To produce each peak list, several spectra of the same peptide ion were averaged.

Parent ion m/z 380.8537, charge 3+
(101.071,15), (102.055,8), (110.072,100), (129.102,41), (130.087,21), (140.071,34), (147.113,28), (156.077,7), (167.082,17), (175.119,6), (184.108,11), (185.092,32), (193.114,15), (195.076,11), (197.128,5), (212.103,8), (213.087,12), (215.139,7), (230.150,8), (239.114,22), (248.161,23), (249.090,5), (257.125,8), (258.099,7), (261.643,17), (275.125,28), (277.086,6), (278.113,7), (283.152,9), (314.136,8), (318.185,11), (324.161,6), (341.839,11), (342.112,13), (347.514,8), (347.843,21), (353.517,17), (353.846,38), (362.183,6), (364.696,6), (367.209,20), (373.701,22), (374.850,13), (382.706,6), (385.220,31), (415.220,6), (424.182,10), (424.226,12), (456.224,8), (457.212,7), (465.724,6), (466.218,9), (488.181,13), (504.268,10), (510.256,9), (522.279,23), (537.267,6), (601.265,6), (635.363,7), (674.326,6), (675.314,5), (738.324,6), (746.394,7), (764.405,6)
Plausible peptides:
1. QTM(+15.99)EIHHTK, firm, 99%
Calculated mass: 1139.5393 Da; Cleavages seen: 7 of 8; From protein: Superoxide dismutase [Mn] (sodA, P00448); Position in protein: 22-30; Organism: Escherichia coli
Marked peaks:
(101.071,15) "a1", (102.055,8) "imm(E)", (110.072,100) "imm(H)", (129.102,41) "y1-H2O", (130.087,21) "y1-NH3", (140.071,34) "n/a", (147.113,28) "y1", (156.077,7) "n/a", (167.082,17) "n/a", (175.119,6) "n/a", (184.108,11) "y3-H2O^2", (185.092,32) "n/a", (193.114,15) "y3^2", (195.076,11) "n/a", (197.128,5) "n/a", (212.103,8) "b2-H2O", (213.087,12) "b2-NH3", (215.139,7) "n/a", (230.150,8) "y2-H2O", (239.114,22) "HT internal", (248.161,23) "y2", (249.090,5) "TM(+15.99) internal", (257.125,8) "n/a", (258.099,7) "n/a", (261.643,17) "y4^2", (275.125,28) "HH internal", (277.086,6) "M(+15.99)E internal", (278.113,7) "n/a", (283.152,9) "n/a", (314.136,8) "n/a", (318.185,11) "y5^2", (324.161,6) "n/a", (341.839,11) "n/a", (342.112,13) "n/a", (347.514,8) "n/a", (347.843,21) "n/a", (353.517,17) "n/a", (353.846,38) "n/a", (362.183,6) "n/a", (364.696,6) "n/a", (367.209,20) "y3-H2O", (373.701,22) "y6-H2O^2", (374.850,13) "prec-H2O^3", (382.706,6) "y6^2", (385.220,31) "y3", (415.220,6) "n/a", (424.182,10) "n/a", (424.226,12) "y7-CH4SO^2", (456.224,8) "y7^2", (457.212,7) "n/a", (465.724,6) "n/a", (466.218,9) "n/a", (488.181,13) "b4-H2O", (504.268,10) "y4-H2O", (510.256,9) "n/a", (522.279,23) "y4", (537.267,6) "n/a", (601.265,6) "b5-H2O", (635.363,7) "y5", (674.326,6) "n/a", (675.314,5) "n/a", (738.324,6) "b6-H2O", (746.394,7) "y6-H2O", (764.405,6) "y6"

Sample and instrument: Species sampled: Escherichia coli. Fragmentation | HCD.